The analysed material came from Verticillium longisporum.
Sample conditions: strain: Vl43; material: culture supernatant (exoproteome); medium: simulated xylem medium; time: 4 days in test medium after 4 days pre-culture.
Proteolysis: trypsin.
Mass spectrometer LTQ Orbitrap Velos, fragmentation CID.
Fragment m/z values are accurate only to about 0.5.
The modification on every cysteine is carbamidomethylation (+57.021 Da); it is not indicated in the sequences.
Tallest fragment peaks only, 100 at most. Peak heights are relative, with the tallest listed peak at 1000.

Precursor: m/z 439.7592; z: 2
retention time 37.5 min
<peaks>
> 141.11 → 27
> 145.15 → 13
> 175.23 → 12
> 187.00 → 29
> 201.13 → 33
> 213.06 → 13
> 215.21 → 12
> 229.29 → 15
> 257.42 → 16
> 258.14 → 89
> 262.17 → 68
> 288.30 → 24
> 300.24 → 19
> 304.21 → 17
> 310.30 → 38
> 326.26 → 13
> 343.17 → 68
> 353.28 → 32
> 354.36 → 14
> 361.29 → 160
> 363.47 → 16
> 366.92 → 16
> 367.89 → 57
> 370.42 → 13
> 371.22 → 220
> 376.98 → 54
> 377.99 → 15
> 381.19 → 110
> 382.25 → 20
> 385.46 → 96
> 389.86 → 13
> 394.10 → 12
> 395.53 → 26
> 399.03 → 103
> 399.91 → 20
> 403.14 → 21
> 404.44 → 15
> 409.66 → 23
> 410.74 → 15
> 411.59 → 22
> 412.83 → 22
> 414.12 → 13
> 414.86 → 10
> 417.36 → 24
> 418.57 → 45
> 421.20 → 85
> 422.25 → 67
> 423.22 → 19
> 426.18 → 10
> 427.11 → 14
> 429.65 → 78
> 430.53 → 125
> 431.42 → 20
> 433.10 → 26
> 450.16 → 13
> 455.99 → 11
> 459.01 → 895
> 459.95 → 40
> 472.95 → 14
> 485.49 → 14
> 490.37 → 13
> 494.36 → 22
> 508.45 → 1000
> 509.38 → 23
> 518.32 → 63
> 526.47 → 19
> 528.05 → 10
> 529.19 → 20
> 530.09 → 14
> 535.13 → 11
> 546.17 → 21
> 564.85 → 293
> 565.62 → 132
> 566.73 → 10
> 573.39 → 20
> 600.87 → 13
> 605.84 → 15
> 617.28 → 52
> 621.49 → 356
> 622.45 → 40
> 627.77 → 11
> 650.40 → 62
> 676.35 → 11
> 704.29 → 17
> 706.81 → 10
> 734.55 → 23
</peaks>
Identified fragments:
y2 262.17
y3 361.29
y4 508.45
y5 621.49
y6 734.55
y6^2 367.89
b3 258.14
b4 371.22
b5 518.32
b4-18 353.28
precursor-18^2 430.53
y4 iso1 509.38
y5 iso1 622.45
Leading candidate: SGLIFVSR
How sure: very strong, 99%
Modifications: none
Elemental formula: C40H67N11O11
Calculated mass: 877.5022 Da
Matched intensity: 42%
Order not shown by the fragments: S1-G2, S7-R8